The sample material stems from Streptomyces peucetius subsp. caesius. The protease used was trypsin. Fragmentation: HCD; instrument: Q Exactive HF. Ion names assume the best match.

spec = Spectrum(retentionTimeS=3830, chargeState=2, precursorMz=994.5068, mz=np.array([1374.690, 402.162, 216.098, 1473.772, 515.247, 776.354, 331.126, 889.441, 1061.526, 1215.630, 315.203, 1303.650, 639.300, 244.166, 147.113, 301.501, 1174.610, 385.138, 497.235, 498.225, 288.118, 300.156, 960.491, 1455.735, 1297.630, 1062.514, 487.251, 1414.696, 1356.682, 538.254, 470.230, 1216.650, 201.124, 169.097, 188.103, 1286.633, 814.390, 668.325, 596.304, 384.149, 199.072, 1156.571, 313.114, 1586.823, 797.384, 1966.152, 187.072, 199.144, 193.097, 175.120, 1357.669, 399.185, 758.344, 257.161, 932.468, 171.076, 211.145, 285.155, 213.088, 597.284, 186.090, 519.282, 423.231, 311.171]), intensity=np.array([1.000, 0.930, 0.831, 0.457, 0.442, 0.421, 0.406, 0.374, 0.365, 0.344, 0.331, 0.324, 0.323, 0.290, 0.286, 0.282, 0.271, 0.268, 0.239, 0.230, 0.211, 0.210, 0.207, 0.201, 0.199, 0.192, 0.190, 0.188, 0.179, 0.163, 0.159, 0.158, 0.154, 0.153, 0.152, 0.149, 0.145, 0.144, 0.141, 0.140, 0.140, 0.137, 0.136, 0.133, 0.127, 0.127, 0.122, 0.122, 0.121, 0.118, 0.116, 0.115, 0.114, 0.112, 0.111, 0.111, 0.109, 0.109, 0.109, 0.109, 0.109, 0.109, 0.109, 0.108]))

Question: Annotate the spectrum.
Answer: y1+ 147.113; internal DA 187.072; a2+ 188.103; b2-NH3+ 199.072; b2+ 216.098; internal TDA 288.118; internal DAL 300.156; b3-H2O+ 313.114; b3+ 331.126; b4-H2O+ 384.149; b4-NH3+ 385.138; b4+ 402.162; y3+ 423.231; a5+ 487.251; b5-H2O+ 497.235; b5-NH3+ 498.225; b5+ 515.247; y4+ 538.254; b6-H2O+ 596.304; b6-NH3+ 597.284; y5+ 639.300; b7-NH3+ 668.325; y6-H2O+ 758.344; y6+ 776.354; b8+ 814.390; y7+ 889.441; y8+ 960.491; y9+ 1061.526; y10+ 1174.610; y11-NH3+ 1286.633; y11+ 1303.650; y12-H2O+ 1356.682; y12-NH3+ 1357.669; y12+ 1374.690; y13-H2O+ 1455.735; y13+ 1473.772; y14+ 1586.823

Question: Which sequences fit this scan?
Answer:
1. NTDALVAELTALHTDFEK | confident, 99%

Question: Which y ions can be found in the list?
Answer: y1, y3, y4, y5, y6, y7, y8, y9, y10, y11, y12, y13 and y14.